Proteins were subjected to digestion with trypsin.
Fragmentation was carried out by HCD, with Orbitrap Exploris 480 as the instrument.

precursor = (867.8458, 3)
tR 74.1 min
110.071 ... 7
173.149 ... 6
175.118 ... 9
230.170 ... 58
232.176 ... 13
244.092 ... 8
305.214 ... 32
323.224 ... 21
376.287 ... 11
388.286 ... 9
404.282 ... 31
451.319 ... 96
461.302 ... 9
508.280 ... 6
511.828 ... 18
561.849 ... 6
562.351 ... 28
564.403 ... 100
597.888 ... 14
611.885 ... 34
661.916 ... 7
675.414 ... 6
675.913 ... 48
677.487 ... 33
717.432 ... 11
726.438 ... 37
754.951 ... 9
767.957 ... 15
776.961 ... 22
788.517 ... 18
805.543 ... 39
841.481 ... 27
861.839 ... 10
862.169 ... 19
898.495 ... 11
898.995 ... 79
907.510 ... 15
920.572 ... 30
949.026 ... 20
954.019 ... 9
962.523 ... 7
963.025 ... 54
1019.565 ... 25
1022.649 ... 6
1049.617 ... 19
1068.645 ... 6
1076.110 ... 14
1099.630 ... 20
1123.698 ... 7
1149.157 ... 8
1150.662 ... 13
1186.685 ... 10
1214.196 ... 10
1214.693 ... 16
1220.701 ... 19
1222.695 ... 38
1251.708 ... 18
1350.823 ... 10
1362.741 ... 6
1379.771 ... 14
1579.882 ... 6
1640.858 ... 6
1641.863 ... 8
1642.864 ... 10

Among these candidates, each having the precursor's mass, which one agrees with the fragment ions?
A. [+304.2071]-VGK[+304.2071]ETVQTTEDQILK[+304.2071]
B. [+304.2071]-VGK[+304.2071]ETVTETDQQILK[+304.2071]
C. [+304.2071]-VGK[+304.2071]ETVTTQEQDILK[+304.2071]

Option A.

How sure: 0.99
Explained peaks: [(564.403, "y2"), (451.319, "y1"), (898.995, "b11 2+"), (963.025, "b12 2+"), (675.913, "b7 2+"), (805.543, "y4"), (726.438, "b8 2+"), (611.885, "b6 2+"), (677.487, "y3"), (305.214, "intact tag"), (404.282, "b1"), (920.572, "y5"), (562.351, "b5 2+"), (841.481, "b10 2+"), (1019.565, "b13 2+"), (776.961, "b9 2+"), (1099.630, "y14 2+"), (862.169, "precursor-NH3 3+"), (1049.617, "y6"), (1251.708, "y8"), (788.517, "y4-NH3"), (511.828, "b4 2+"), (767.957, "b9-H2O 2+"), (1379.771, "y9"), (1076.110, "b14 2+"), (1150.662, "y7"), (376.287, "a1"), (717.432, "b8-H2O 2+"), (1350.823, "b7"), (861.839, "precursor-H2O 3+"), (461.302, "b2"), (954.019, "b12-H2O 2+"), (244.092, "internal DQ"), (1123.698, "b5"), (1022.649, "b4"), (1362.741, "y9-NH3"), (1579.882, "y11")]